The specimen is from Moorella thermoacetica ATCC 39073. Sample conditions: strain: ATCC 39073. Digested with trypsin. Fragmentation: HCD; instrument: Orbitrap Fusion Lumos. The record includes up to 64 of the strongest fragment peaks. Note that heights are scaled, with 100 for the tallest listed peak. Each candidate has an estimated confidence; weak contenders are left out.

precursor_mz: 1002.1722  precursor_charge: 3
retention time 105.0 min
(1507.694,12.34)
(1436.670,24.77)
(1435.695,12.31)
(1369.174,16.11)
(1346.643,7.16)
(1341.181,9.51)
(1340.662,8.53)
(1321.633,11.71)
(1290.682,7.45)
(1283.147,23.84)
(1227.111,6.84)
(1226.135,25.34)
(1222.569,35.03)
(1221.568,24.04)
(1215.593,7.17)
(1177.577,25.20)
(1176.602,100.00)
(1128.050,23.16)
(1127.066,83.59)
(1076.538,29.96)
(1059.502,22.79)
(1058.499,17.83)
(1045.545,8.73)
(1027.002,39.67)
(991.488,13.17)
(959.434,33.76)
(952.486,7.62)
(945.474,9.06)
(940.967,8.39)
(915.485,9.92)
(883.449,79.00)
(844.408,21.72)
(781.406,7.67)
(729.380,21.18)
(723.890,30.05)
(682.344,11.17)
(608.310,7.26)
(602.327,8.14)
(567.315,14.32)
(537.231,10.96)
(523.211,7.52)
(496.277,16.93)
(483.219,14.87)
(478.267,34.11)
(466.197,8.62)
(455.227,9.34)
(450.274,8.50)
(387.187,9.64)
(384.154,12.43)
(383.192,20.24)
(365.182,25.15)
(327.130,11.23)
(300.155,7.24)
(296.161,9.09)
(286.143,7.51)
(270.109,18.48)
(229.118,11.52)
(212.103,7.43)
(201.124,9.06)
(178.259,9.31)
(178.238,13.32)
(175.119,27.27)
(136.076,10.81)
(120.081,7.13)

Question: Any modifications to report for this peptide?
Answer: No modifications to list.

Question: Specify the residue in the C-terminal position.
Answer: Arginine [R].

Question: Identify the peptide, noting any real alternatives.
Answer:
1. LGPGDNVVTVATDGFDRYPSVLENLAER	near certain

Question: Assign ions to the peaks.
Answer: y21(2+) 1176.60; y20(2+) 1127.07; y15(2+) 883.45; y18(2+) 1027.00; y12(2+) 723.89; y19(2+) 1076.54; y1 175.12; y22(2+) 1226.14; y23(2+) 1283.15; internal PGD 270.11; y25(2+) 1369.17; internal PGDNV 483.22; y17(2+) 991.49; internal PGDN 384.15; internal GPGD 327.13; b6-17 537.23; imm(Y) 136.08; internal VATD 387.19; internal VT 201.12; y26(3+) 945.47; y24(2+) 1340.66; y16(2+) 940.97; y5 602.33; y13(2+) 781.41; y11 1290.68; internal GPG 212.10; imm(F) 120.08